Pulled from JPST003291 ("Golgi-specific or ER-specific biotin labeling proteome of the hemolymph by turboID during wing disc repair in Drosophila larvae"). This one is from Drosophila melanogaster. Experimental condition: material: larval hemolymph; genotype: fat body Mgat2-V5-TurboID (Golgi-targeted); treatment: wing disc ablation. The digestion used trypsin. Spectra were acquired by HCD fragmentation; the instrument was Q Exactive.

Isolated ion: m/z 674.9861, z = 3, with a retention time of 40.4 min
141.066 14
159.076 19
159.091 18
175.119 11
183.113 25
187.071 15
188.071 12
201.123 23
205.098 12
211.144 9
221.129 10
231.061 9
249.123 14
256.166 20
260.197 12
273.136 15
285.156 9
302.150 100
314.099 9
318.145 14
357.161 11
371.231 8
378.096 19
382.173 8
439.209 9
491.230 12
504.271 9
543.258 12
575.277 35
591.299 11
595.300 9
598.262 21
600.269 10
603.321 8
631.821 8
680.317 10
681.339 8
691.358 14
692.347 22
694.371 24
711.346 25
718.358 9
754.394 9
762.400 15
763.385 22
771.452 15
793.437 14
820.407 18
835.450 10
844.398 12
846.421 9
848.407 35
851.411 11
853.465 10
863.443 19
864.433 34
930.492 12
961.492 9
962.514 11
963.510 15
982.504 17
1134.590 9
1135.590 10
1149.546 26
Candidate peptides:
1. DDM[Oxidation]QGVVLPAHYEIHPW | secure, 99%
Calculated mass: 2021.9305 Da; Precursor mass error: +2.9 ppm; Explained intensity: 36%; Protein: Larval serum protein 2 (Lsp2, Q24388)
Marked peaks: {"302.150": "y2", "575.277": "y9^2", "1149.546": "y9", "711.346": "int PAHYEI", "598.262": "int PAHYE", "256.166": "int GVV", "378.096": "b3", "159.091": "Imm-W", "205.098": "y1", "543.258": "int HYEI", "844.398": "y6", "491.230": "y7^2", "231.061": "b2", "285.156": "int QGV", "314.099": "b3-64", "439.209": "y3", "681.339": "y5", "631.821": "y10^2"}